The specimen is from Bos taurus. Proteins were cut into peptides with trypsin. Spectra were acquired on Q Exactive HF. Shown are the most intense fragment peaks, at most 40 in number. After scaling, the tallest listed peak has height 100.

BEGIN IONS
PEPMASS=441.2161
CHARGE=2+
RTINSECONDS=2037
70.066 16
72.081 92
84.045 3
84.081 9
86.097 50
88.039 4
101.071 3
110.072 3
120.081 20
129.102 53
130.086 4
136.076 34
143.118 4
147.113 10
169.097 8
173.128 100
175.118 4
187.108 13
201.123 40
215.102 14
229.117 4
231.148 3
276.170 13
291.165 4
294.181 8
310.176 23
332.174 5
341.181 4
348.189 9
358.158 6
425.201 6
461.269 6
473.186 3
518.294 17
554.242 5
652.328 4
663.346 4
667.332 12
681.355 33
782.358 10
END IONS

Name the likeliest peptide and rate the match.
{"VDLEDYK": 0.99}

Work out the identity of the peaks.
V immonium at 72.081; y1-H2O at 129.102; L/I immonium at 86.097; Y immonium at 136.076; y2 at 310.176; b2 at 215.102; a2 at 187.108; y5 at 667.332; y1 at 147.113; y6 at 782.358; K-NH3 immonium at 84.081; y3 at 425.201; DLE internal at 358.158; y4 at 554.242; DL internal at 229.117; y1-NH3 at 130.086; D immonium at 88.039; DLED internal at 473.186; E-H2O immonium at 84.045
Likely co-fragmented peptide: SLYGLGGSK/2 at m/z 441.24, with b2 at 201.123; y3 at 291.165; y4 at 348.189; y5 at 461.269; y6 at 518.294; y7 at 681.355